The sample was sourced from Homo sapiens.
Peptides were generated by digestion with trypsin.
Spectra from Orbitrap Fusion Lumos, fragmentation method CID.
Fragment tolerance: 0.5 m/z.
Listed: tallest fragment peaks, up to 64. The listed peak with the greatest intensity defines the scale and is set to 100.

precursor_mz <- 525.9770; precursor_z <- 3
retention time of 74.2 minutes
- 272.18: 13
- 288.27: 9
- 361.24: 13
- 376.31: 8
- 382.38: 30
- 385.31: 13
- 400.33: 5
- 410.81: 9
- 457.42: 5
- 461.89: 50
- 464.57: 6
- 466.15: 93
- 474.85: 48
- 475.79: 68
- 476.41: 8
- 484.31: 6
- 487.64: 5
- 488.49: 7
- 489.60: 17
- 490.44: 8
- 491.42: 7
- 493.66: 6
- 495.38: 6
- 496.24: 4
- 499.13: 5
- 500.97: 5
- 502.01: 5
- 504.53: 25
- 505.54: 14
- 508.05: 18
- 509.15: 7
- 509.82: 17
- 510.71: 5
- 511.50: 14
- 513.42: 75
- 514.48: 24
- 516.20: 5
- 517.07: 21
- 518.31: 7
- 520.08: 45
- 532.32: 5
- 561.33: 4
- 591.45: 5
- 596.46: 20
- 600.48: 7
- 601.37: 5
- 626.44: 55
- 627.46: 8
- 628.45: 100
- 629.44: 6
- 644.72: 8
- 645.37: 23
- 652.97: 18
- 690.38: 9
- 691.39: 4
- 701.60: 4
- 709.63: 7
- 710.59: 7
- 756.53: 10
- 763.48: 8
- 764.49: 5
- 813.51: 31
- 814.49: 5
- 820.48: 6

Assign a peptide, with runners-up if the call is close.
(tmt)-GIIDQGHIQLPR
ID confidence: firm, 99%

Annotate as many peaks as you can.
272.18 is y_2; 382.38 is y_6^2+ or b_2-H2O; 385.31 is y_3; 400.33 is b_2; 410.81 is y_7^2+; 474.85 is y_8^2+; 475.79 is b_7^2+; 513.42 is b_3 or y_4; 520.08 is p-H2O^3+; 596.46 is b_9^2+; 626.44 is y_5; 627.46 is y_5 iso1; 628.45 is b_4; 629.44 is b_4 iso1; 645.37 is y_11^2+; 652.97 is b_10^2+; 701.60 is b_11^2+; 756.53 is b_5; 763.48 is y_6; 764.49 is y_6 iso1; 813.51 is b_6; 814.49 is b_6 iso1; 820.48 is y_7

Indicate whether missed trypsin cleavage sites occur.
None were missed.